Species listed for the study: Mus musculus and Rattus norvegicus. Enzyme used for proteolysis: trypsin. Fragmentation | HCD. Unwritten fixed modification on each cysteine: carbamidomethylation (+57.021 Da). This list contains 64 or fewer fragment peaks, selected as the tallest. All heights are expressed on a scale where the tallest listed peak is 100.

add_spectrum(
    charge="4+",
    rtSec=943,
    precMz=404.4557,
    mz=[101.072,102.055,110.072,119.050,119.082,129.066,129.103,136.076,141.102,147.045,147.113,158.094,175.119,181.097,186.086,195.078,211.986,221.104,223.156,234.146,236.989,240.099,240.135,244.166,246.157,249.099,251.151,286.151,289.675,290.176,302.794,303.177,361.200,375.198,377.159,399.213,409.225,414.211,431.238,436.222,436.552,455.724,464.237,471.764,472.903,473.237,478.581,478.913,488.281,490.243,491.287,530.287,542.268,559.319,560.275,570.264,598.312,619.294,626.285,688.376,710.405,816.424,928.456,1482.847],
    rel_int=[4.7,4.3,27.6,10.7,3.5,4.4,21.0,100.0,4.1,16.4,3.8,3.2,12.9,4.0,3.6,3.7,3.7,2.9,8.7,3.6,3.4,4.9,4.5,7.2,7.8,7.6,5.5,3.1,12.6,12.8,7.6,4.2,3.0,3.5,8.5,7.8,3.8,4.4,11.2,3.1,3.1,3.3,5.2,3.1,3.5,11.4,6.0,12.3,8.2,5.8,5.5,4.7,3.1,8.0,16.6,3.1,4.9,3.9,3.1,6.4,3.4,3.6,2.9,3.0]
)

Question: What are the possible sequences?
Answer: YQQHLEQKEQQR
Posterior probability: 0.99

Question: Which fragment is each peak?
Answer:
imm. Y	136.076
imm. H	110.072
y4	560.275
y1	175.119
y7^2	473.237
y3	431.238
internal HL-CO	223.156
y9^3	399.213
y5	688.376
internal HL	251.151
y7-H2O^2	464.237
y9^2	598.312
imm. Q	101.072
y3-NH3	414.211
imm. E	102.055
y2	303.177
y6	816.424
y1-NH3	158.094
y4-H2O	542.268
y2-NH3	286.151
y7-NH3	928.456